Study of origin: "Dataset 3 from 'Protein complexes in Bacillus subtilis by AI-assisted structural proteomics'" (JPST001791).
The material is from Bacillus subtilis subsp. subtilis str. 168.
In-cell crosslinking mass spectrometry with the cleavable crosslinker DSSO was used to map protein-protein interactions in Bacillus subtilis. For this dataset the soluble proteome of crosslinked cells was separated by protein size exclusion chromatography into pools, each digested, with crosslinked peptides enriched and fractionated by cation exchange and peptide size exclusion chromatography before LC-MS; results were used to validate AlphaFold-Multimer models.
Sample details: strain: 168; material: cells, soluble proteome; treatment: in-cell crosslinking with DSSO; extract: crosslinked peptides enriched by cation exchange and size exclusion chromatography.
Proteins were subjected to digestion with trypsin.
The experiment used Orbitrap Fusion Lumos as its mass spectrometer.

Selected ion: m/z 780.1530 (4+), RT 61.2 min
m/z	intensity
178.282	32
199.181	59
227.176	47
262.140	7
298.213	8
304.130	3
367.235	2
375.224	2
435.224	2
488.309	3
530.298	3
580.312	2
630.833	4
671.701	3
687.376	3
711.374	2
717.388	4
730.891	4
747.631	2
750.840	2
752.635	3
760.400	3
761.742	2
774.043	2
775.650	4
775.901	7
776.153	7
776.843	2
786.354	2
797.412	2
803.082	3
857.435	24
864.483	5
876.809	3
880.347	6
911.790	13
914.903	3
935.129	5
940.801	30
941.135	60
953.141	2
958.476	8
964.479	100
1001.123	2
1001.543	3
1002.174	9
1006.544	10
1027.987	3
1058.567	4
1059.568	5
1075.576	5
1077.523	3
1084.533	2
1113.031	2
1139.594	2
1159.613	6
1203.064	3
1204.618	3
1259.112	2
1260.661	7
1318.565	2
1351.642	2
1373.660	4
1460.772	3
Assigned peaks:
- y2+ +DK, 262.140
- y3+ +L, 375.224
- y4+ +L, 488.309
- y7+ +TQF, 864.483
- y8+ +H, 1001.543
- y9+ +G, 1058.567
- y10+ +T, 1159.613
- y10++, 580.312
- y11+ +T, 1260.661
- y11++, 630.833
- y12++ +L, 687.376
- y13+ +S, 1460.772
- y13++, 730.891
- y18++, 1006.544
- y20++ +EH, 1139.594
- y21+++ +E, 803.082
- y22+++ +Y, 857.435
- y23+++ +Y, 911.790
- y24+++ +S, 940.801
- y25+++ +A, 964.479
- y26+++ +L, 1002.174
- b2+ +LL, 227.176
- b3+ +A, 298.213
- b6+ +SYY, 711.374
- b4-H2O+, 367.235
- b5-H2O+, 530.298
- a2+, 199.181
- precursor-H2O++++, 775.650
- precursor-NH3++++, 775.901
- LASY internal, 435.224
- precursor-NH3++++ isotope, 776.153
- y24+++ isotope, 941.135
- y9+ isotope, 1059.568
Peptide call: LLASYYEEHPNVQLSLTTGHTQFLLDK
Confidence: 0.99
PTMs: none; Formula: C142H217N35O44; Precursor neutral mass: 3116.583 Da